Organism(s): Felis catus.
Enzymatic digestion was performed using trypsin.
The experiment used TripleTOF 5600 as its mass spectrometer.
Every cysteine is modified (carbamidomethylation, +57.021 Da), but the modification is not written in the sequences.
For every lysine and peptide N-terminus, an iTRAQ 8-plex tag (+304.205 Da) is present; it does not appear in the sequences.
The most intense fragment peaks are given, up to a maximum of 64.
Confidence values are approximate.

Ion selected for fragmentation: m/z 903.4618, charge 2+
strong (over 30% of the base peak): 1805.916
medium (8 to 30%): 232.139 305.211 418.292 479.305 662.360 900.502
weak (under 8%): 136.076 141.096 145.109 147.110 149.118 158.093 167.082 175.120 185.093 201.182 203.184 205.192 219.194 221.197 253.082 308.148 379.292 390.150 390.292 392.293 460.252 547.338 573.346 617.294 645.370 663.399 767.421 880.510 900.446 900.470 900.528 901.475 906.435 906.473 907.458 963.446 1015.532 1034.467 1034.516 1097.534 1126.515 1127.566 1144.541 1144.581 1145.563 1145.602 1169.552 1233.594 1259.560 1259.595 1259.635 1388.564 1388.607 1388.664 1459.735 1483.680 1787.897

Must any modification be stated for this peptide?
The answer is no.

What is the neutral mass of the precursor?
1804.909 Da, from (m/z − 1.00728) × 2.

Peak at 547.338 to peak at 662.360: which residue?
Observed difference: 115.022. Matching residue: aspartate (D). Residue mass: 115.027.

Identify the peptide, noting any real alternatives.
LEDEDGAQALIDGR - 99%

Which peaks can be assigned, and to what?
175.120	y1
232.139	y2
460.252	y4
573.346	y5
900.502	y9
1015.532	y10
1144.541	y11
1259.595	y12
1388.607	y13
418.292	b1
547.338	b2
662.360	b3
906.435	b5
963.446	b6
1233.594	b9
1459.735	b11
158.093	y1-NH3
1805.916	precursor
305.211	cleaved tag

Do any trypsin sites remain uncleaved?
Zero missed sites.

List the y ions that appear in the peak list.
y1, y2, y4, y5, y9, y10, y11, y12 and y13.